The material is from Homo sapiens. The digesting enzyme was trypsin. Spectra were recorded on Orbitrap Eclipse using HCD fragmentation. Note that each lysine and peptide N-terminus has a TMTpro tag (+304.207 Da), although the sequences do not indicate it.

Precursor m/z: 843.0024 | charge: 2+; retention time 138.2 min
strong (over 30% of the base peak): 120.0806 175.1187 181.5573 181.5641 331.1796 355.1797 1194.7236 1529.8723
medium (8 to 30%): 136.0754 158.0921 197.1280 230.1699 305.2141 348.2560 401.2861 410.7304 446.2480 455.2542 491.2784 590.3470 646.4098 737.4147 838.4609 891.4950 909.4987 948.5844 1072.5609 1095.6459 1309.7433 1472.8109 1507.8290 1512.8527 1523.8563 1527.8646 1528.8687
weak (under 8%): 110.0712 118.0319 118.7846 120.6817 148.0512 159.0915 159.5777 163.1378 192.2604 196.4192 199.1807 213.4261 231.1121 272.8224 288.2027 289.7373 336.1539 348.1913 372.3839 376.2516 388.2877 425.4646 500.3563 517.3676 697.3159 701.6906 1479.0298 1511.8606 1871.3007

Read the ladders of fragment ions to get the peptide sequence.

The precursor at m/z 843.0024, charge 2+, has a neutral mass of 1683.990 Da.

y ladder, read from the C-terminal end, beginning with water plus a proton (19.018):
y1 175.1187: +156.1009 = R
y2 288.2027: +113.0840 = L/I
y3 401.2861: +113.0834 = L/I
y4 500.3563: +99.0702 = V
y 948.5844: +448.2281 = a gap (residues unknown)
y 1095.6459: +147.0615 = F
y 1194.7236: +99.0777 = V
y 1309.7433: +115.0197 = D
Subtract the last y ion from the whole peptide (MH+): 375.25 = A with the terminal +304.21

b ions, from the N-terminus, starting at a proton (1.007):
b1 376.2516: +375.2443 = A with the terminal +304.21
b2 491.2784: +115.0268 = D
b3 590.3470: +99.0686 = V
b4 737.4147: +147.0677 = F
b5 838.4609: +101.0462 = T
b6 909.4987: +71.0378 = A
b7 1072.5609: +163.0622 = Y

Joining the ladders at b 1072.5609 and y 500.3563: 113.09 = L/I

Matched peptide: ADVFTAYIVLLR. Calculated mass: 1683.988 Da. Caveat: nothing in these steps tells L from I.

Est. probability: 0.99
Annotated peaks: 120.0806 imm F, 136.0754 imm Y, 158.0921 y1-NH3, 175.1187 y1, 288.2027 y2, 305.2141 tag ion, 336.1539 internal TAY, 348.1913 internal VFT, 348.2560 a1, 376.2516 b1, 401.2861 y3, 491.2784 b2, 500.3563 y4, 590.3470 b3, 737.4147 b4, 838.4609 b5, 891.4950 b6-H2O, 909.4987 b6, 948.5844 y8, 1072.5609 b7, 1095.6459 y9, 1194.7236 y10, 1309.7433 y11